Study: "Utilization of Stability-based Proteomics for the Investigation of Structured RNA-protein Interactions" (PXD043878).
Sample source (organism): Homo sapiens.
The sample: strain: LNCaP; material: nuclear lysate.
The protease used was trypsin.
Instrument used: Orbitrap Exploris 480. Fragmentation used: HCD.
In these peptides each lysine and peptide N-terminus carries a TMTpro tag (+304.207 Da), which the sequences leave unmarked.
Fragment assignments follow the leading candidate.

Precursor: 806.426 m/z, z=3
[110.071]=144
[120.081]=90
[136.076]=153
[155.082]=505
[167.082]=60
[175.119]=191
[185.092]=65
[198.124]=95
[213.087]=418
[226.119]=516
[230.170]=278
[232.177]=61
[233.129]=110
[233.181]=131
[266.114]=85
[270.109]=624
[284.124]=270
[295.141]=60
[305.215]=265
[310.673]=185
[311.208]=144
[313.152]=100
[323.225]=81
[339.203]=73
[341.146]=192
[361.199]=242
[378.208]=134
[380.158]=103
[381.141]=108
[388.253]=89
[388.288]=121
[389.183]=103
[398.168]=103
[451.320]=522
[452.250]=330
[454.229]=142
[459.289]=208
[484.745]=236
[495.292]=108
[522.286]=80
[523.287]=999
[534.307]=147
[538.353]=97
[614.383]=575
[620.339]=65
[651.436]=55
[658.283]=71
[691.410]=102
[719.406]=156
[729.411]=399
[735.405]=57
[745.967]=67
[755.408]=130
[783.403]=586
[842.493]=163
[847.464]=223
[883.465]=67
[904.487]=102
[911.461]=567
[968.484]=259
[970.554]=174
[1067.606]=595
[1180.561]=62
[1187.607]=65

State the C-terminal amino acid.
Lysine, K.

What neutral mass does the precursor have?
That works out to 2416.256 Da: (m/z − 1.00728) × 3.

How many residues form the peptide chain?
17 residues in total.

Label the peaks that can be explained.
y1 +K 451.320 | y2 +Y 614.383 | y3 +D 729.411 | y4 +L 842.493 | y6 +GA 970.554 | y7 +P 1067.606 | y7 2+ 534.307 | b1 +M(ox) 452.250 | b2 +A 523.287 | b3 +P 620.339 | b4 +Y 783.403 | b5 +Q 911.461 | b6 +G 968.484 | b8 +PD 1180.561 | b2-CH4SO 459.289 | b4-CH4SO 719.406 | b5-CH4SO 847.464 | b6-CH4SO 904.487 | b9-CH4SO 1187.607 | a2 495.292 | a4 755.408 | a5 883.465 | internal GP 155.082 | internal PD-CO 185.092 | internal PD 213.087 | internal PGA 226.119 | internal GPD 270.109 | internal PDA 284.124 | internal PGAL 339.203 | internal GPDA 341.146 | internal PYQ 389.183 | internal QGPD 398.168 | internal PGALD 454.229 | internal PYQGPD 658.283 | Y immonium 136.076 | whole tag 305.215

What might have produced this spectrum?
M(ox)APYQGPDAVPGALDYK
Confidence: 99%

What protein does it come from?
Alpha-actinin-4 (ACTN4, O43707), residues 883 to 899.

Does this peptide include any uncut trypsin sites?
There are none.

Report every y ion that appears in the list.
y1, y2, y3, y4, y6 and y7.